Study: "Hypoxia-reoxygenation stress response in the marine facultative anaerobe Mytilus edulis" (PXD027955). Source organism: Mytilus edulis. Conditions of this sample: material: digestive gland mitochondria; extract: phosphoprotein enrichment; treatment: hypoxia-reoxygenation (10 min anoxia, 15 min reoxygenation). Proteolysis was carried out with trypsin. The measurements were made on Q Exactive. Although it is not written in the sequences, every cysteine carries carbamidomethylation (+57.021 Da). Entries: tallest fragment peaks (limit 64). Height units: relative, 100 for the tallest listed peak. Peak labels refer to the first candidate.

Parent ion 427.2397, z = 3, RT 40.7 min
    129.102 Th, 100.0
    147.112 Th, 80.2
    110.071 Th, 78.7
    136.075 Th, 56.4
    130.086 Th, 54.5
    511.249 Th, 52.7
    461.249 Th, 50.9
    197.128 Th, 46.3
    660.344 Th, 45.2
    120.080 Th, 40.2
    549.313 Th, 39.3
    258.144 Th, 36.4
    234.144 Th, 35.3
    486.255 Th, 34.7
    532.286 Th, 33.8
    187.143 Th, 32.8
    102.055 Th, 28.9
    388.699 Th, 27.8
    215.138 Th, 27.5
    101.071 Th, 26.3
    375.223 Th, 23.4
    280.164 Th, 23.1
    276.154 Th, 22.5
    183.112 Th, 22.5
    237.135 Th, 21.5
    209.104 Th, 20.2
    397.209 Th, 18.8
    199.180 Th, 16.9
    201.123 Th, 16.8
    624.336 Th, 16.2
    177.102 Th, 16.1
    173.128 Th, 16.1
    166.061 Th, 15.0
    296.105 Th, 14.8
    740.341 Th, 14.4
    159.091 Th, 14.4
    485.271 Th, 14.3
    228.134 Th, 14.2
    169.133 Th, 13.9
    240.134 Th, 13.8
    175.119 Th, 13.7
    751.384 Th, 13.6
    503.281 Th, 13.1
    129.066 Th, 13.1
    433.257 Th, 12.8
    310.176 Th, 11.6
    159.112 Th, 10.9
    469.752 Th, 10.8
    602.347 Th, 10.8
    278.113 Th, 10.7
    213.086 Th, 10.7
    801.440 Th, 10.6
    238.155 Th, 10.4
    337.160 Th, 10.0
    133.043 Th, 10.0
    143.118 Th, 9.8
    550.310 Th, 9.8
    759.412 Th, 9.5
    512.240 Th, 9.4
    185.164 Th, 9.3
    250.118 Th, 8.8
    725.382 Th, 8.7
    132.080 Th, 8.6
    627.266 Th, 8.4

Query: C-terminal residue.
Lysine [K].

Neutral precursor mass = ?
Multiplying (m/z − 1.00728) by 3 gives a neutral mass of 1278.697 Da.

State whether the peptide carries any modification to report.
Negative.

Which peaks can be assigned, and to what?
147.112: y1 +K, 276.154: y2 +E, 375.223: y3 +V, 503.281: y4 +Q, 602.347: y5 +V, 801.440: y7 +AQ, 469.752: y8 2+ +H, 240.134: b4 2+, 129.102: y1-H2O, 130.086: y1-NH3, 258.144: y2-H2O, 485.271: y4-H2O, 486.255: y4-NH3, 461.249: b4-H2O, 532.286: b5-H2O, 660.344: b6-H2O, 759.412: b7-H2O, 102.055: a1, 215.138: a2, 337.160: int. HAQ, 101.071: imm(Q), 110.071: imm(H)

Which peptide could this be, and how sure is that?
#1 ELVHAQVQVEK, probability 0.99